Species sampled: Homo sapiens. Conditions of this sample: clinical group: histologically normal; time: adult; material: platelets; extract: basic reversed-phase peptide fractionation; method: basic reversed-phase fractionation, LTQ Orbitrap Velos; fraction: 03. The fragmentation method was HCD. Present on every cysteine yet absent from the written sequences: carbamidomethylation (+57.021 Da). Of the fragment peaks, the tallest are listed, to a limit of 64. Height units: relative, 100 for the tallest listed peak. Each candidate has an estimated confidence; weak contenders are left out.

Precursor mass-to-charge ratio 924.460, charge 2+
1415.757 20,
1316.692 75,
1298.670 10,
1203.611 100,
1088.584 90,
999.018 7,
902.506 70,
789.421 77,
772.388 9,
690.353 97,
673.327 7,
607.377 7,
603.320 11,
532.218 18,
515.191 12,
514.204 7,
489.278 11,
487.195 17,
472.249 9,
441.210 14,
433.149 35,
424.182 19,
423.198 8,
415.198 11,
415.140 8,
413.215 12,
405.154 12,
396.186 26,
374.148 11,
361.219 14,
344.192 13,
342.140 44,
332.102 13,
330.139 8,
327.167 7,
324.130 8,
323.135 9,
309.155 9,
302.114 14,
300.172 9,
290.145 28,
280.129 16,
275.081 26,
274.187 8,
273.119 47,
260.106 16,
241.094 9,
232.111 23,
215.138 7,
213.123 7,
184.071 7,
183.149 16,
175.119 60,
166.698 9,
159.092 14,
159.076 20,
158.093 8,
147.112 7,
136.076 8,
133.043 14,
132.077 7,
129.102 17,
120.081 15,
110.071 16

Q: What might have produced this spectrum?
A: TGNCVIDWLVSNQSVR (0.99)

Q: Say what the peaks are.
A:
C(cam) immonium 133.043
y1-NH3 158.093
b2 159.076
W immonium 159.092
y1 175.119
int. CV-CO 232.111
int. CV 260.106
b3 273.119
y2 274.187
int. NC 275.081
int. WL 300.172
int. DW 302.114
int. SNQ 330.139
int. GNC 332.102
y3-NH3 344.192
y3 361.219
int. NCV 374.148
a4 405.154
b4-H2O 415.140
int. IDW 415.198
b4 433.149
y4-NH3 472.249
y4 489.278
b5-H2O 514.204
b5-NH3 515.191
b5 532.218
y5 603.320
y6-NH3 673.327
y6 690.353
y7-NH3 772.388
y7 789.421
y8 902.506
y9 1088.584
y10 1203.611
y11 1316.692
y12 1415.757

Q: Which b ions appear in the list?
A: b2, b3, b4 and b5.

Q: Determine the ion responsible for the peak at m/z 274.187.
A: The peak at m/z 274.187 belongs to y2, i.e. the last 2 residues (VR), charge 1+.

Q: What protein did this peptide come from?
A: Pleckstrin (PLEK, P08567), residues 157 to 172.

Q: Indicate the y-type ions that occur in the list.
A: y1, y2, y3, y4, y5, y6, y7, y8, y9, y10, y11 and y12.